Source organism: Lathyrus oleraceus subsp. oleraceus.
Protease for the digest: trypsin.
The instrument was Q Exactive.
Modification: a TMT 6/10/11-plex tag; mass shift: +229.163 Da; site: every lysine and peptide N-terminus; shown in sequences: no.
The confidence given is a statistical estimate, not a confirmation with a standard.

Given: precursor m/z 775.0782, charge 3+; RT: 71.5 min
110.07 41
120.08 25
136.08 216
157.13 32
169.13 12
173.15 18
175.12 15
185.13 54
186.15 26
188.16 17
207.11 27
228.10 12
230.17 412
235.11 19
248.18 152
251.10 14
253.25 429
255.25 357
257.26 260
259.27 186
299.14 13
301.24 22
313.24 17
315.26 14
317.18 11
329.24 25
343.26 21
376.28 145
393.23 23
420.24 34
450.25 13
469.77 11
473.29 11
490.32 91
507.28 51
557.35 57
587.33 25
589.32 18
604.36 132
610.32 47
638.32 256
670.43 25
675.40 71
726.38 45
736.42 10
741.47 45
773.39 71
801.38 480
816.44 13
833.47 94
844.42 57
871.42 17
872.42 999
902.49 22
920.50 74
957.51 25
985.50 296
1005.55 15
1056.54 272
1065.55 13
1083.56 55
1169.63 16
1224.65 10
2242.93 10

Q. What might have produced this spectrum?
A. YGGMYALALAYSGTANNK
Match confidence: almost certain

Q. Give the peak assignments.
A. 872.42 (b6) | 801.38 (b5) | 230.17 (cleaved tag) | 985.50 (b7) | 1056.54 (b8) | 638.32 (b4) | 136.08 (Y immonium) | 376.28 (y1) | 604.36 (y3) | 833.47 (y6) | 490.32 (y2) | 920.50 (y7) | 675.40 (y4) | 773.39 (a5) | 844.42 (a6) | 1083.56 (y8) | 185.13 (internal-AL) | 507.28 (b3) | 610.32 (a4) | 157.13 (internal-AL-CO) | 957.51 (a7) | 587.33 (y3-NH3) | 393.23 (b1) | 902.49 (y7-H2O) | 1169.63 (b9) | 251.10 (internal-YS) | 450.25 (b2) | 816.44 (y6-NH3) | 1065.55 (y8-H2O) | 473.29 (y2-NH3)

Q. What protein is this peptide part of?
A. 26S proteasome non-ATPase regulatory subunit 1 homolog (KIW84_070205, A0A9D4ZTB4, Pisum sativum), residues 595 to 612.

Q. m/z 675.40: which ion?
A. Assignment for m/z 675.40: y4, i.e. the last 4 residues (ANNK), charge 1+.

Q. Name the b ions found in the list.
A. b1, b2, b3, b4, b5, b6, b7, b8 and b9.

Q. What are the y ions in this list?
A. y1, y2, y3, y4, y6, y7 and y8.